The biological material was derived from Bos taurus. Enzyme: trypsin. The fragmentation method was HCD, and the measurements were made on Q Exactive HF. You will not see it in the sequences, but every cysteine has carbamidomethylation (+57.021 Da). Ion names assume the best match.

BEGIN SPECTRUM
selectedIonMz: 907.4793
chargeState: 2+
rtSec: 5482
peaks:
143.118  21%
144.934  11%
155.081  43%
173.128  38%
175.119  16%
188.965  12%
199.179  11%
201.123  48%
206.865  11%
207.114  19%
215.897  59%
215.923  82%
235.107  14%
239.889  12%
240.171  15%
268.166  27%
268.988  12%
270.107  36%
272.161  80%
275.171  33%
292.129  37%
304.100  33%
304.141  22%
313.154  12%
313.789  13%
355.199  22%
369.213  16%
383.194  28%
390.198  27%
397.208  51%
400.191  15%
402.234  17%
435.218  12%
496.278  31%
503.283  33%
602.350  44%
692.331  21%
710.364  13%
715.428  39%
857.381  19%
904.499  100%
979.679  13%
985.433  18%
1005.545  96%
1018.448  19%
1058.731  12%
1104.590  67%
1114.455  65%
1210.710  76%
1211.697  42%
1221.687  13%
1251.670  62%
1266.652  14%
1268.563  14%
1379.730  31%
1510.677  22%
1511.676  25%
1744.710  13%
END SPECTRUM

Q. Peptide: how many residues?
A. Peptide length = 16 residues.

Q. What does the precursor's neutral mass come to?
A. 1812.944 Da, i.e. (m/z − 1.00728) × 2.

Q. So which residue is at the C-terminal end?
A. R, arginine.

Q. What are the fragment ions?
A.
  173.128 a2
  175.119 y1
  201.123 b2
  272.161 b3
  435.218 b4
  503.283 y9^2
  692.331 b6-H2O
  710.364 b6
  904.499 y8
  1005.545 y9
  1104.590 y10
  1251.670 y11
  1379.730 y12

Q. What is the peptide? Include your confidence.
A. SLAYQFVTPLTSMTVR
P(correct): 0.99

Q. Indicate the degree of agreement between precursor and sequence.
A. From the calculated m/z, 907.4795, an error of -0.2 ppm follows.